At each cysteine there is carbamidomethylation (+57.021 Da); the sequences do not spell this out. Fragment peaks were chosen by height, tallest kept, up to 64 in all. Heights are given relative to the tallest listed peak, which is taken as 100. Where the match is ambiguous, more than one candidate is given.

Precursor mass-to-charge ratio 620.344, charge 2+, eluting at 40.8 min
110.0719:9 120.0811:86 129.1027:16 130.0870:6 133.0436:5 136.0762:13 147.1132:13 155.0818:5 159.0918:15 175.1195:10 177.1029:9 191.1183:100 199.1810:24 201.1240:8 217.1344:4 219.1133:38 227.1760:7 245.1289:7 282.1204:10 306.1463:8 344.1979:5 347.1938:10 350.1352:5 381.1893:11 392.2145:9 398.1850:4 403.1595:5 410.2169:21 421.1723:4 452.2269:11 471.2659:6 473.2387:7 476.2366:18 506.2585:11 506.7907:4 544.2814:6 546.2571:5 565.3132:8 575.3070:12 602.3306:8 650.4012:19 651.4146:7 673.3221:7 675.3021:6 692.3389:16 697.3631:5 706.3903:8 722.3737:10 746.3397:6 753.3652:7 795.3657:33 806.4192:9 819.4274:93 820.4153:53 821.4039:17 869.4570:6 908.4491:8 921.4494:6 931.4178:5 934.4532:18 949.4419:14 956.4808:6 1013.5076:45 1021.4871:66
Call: LIGSYTSPFVR (very strong, 99%)
Chemical formula: C58H90N14O16 | Theoretical neutral mass: 1238.6659 Da | Share of listed intensity explained: 30% | Bonds covered: 7 of 10 | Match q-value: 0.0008 | Neutral mass: 1238.673 Da | Residues whose order the peaks leave open: T6-S7, F9-V10
Interpreted peaks: 120.0811 [imm(F)] | 136.0762 [imm(Y)] | 175.1195 [y1] | 199.1810 [a2] | 227.1760 [b2] | 344.1979 [PFV internal] | 706.3903 [y6] | 722.3737 [b7] | 819.4274 [b8] | 869.4570 [y7] | 956.4808 [y8] | 1013.5076 [y9]
Probable co-eluting peptide: GSHVAIDDIEGAWNSGTK [z=3] - 147.1132 [y1] | 282.1204 [b3] | 381.1893 [b4] | 392.2145 [y4] | 452.2269 [b5] | 506.2585 [y5] | 565.3132 [b6] | 692.3389 [y6] | 795.3657 [b8] | 908.4491 [b9] | 949.4419 [y9]

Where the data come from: Cleavage enzyme: trypsin. Instrument = Orbitrap Fusion Lumos; fragmentation = HCD.